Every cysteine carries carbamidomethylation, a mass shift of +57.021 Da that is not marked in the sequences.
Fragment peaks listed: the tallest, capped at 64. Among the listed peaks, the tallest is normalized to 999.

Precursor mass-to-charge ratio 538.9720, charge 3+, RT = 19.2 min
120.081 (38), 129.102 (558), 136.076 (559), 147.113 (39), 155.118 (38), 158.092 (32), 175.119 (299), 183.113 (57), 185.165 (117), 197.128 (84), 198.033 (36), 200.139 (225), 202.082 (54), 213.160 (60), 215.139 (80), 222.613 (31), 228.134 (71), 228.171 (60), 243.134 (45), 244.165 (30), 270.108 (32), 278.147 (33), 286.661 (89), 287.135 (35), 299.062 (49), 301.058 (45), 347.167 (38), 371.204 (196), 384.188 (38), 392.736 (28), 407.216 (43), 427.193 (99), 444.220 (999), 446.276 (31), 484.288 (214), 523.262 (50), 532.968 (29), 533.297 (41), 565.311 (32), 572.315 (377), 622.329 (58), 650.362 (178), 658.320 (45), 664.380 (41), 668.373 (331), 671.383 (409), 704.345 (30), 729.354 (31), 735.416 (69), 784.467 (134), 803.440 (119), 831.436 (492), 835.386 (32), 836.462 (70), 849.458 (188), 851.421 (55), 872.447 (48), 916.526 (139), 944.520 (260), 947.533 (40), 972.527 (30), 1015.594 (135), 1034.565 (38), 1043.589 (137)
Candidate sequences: {"RVDIPSYLVKPGDR": "99%"}
Modifications: none
Monoisotopic mass: 1613.8889 Da
Share of listed intensity explained: 72%
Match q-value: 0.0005
Source protein: Small ribosomal subunit protein uS4 (rpsD, B5Y961)
Protein positions: 133-146
Measured neutral mass: 1613.894 Da
Peak annotations:
120.081 38 b2-NH3^2+
129.102 558 none
136.076 559 Y immonium
147.113 39 none
155.118 38 none
158.092 32 y1-NH3
175.119 299 y1
183.113 57 none
185.165 117 internal LV-CO
197.128 84 none
198.033 36 none
200.139 225 none
202.082 54 none
213.160 60 internal LV
215.139 80 none
222.613 31 y4^2+
228.134 71 none
228.171 60 internal VK
243.134 45 none
244.165 30 none
270.108 32 internal PGD
278.147 33 y5-NH3^2+
286.661 89 y5^2+
287.135 35 none
299.062 49 none
301.058 45 none
347.167 38 y3
371.204 196 b3
384.188 38 none
392.736 28 y7^2+
407.216 43 b7-H2O^2+
427.193 99 y4-NH3
444.220 999 y4
446.276 31 none
484.288 214 b4
523.262 50 none
532.968 29 precursor-H2O^3+
533.297 41 precursor-NH3^3+
565.311 32 none
572.315 377 y5
622.329 58 none
650.362 178 b6-H2O
658.320 45 none
664.380 41 none
668.373 331 b6
671.383 409 y6
704.345 30 none
729.354 31 none
735.416 69 none
784.467 134 y7
803.440 119 a7
831.436 492 b7
835.386 32 none
836.462 70 none
849.458 188 none
851.421 55 none
872.447 48 none
916.526 139 a8
944.520 260 b8
947.533 40 y8
972.527 30 none
1015.594 135 a9
1034.565 38 y9
1043.589 137 b9
Apparently also in the isolation window: LETLVYNAR, charge 2, m/z 539.80; its peaks: b2 = 243.134, y4 = 523.262, y5 = 622.329, y6 = 735.416, y7 = 836.462

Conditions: Conditions of this sample: organism: SEM1b microbial consortium (Ruminiclostridium thermocellum, Coprothermobacter proteolyticus, Methanothermobacter thermautotrophicus and others); material: cells from culture; medium: spruce cellulose medium; time: 13 h. Proteins were subjected to digestion with trypsin. The peptide ions were fragmented by HCD; the mass spectrometer was Q Exactive.